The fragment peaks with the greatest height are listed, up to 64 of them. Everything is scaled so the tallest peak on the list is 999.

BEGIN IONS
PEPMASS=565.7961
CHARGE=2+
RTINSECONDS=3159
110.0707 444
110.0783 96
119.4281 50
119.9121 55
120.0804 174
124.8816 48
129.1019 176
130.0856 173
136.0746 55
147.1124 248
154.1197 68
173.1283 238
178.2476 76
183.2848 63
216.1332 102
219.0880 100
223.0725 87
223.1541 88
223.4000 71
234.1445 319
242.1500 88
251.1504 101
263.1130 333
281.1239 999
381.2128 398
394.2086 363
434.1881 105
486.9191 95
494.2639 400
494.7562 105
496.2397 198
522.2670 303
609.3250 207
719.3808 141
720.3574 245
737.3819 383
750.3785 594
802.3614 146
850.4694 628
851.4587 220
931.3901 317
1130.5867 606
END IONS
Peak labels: y1 +K 147.1124; y2 +S 234.1445; y3 +F 381.2128; y4 +D 496.2397; y5 +L 609.3250; y6 +Q 737.3819; y7 +I 850.4694; y8 2+ +H 494.2639; b2 +[Acetyl]-TH 281.1239; b3 +I 394.2086; b4 +Q 522.2670; b6 +LD 750.3785; y1-H2O 129.1019; y1-NH3 130.0856; y2-H2O 216.1332; y6-NH3 720.3574; b2-H2O 263.1130; p 1130.5867; HI-CO internal 223.1541; IQ internal 242.1500; HI internal 251.1504; immonium H 110.0707; immonium F 120.0804
Peptide call: [Acetyl]-THIQLDFSK
Estimated probability: 99%
Other candidates: -
Modified residues: acetylation on the N-terminus | Precursor error: +0.8 ppm | Share of listed intensity explained: 78% | Bonds covered: 8 of 8 | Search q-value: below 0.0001 | Protein: Glucose-6-phosphate isomerase (pgi, P64194) | Position in protein: 2-10 | Residues whose order the peaks leave open: none

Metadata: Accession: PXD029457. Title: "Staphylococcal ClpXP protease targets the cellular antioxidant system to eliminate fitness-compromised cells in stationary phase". Sample origin: Staphylococcus aureus. Protease used: trypsin. Recorded on Orbitrap Fusion Lumos.